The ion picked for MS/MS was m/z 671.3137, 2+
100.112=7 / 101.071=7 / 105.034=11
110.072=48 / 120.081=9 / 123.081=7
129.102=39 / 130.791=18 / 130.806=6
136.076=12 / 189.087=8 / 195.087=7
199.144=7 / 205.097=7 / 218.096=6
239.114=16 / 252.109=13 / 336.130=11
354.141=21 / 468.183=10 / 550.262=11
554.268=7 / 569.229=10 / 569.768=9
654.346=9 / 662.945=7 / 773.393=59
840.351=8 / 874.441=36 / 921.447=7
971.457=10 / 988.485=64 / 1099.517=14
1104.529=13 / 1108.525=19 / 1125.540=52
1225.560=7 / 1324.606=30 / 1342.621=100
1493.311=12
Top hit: SEHNTPVRSEW
Assignment confidence: very high
Modifications: none
Formula: C57H84N18O20
Calculated monoisotopic mass: 1340.6109 Da
Precursor error: +1.4 ppm
Explained intensity: 51%
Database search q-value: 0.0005
Measured neutral mass: 1340.613 Da
Ion assignments: 110.072 is imm H | 189.087 is a(2)+ | 205.097 is y(1)+ | 252.109 is internal-HN | 336.130 is b(3)-H2O+ | 354.141 is b(3)+ | 468.183 is b(4)+ | 554.268 is y(9)-H2O++ | 569.229 is b(5)+ | 773.393 is y(6)+ | 874.441 is y(7)+ | 921.447 is b(8)+ | 971.457 is y(8)-NH3+ | 988.485 is y(8)+ | 1108.525 is y(9)-NH3+ | 1125.540 is y(9)+

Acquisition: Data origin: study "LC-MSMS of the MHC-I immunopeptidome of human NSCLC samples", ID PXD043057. Sample: Homo sapiens. Recorded for this sample: material: lung tumor tissue; clinical group: non-small cell lung carcinoma; extract: MHC class I immunoprecipitation (W6/32), eluted peptides. Sample preparation did not include digestion with a protease. Instrument used: orbitrap.